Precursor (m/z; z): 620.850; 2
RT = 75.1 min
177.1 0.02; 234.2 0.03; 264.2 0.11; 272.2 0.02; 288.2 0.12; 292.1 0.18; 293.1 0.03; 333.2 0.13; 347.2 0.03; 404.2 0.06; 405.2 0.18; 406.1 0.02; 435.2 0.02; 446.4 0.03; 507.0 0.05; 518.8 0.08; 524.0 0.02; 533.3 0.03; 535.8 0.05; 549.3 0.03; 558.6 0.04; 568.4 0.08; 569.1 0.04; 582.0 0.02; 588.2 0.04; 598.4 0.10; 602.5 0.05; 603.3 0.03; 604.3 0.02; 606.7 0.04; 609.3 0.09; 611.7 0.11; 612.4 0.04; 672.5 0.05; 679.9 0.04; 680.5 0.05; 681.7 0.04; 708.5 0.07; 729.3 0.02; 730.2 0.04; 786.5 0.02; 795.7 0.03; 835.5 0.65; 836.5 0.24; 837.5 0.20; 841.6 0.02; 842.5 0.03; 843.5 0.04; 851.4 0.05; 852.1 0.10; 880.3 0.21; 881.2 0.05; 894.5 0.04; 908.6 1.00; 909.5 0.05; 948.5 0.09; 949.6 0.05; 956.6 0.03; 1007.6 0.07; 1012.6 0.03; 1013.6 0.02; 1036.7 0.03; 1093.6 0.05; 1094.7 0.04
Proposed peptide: (cam)-FKAEVYVLSK
Confidence: 85%
Alternative assignments: anything else, 15%
Modified residues: carbamidomethylation on the N-terminus
Matched intensity: 39%
Bond coverage: 9 of 9
Source protein: Elongation factor Tu (tuf, P33166)
Measured neutral mass: 1239.685 Da
Residues whose order the peaks leave open: none
Peak assignments: {"177.1": "a1+", "234.2": "y2+", "333.2": "b2+", "347.2": "y3+", "404.2": "b3+", "446.4": "y4+", "518.8": "y9++", "533.3": "b4+", "609.3": "y5+", "611.7": "parent-H2O++", "708.5": "y6+", "837.5": "y7+", "894.5": "b7+", "908.6": "y8+", "909.5": "y8+ isotope", "1007.6": "b8+", "1036.7": "y9+", "1094.7": "b9+"}

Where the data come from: Sample from Bacillus subtilis subsp. subtilis str. 168. Recorded for this sample: strain: 168 trp+; material: cells; extract: trypsin digest; method: LTQ Orbitrap Elite, CID. Protease for the digest: trypsin. Precursor fragmentation: CID. Expect fragment mass errors of up to 0.5 m/z.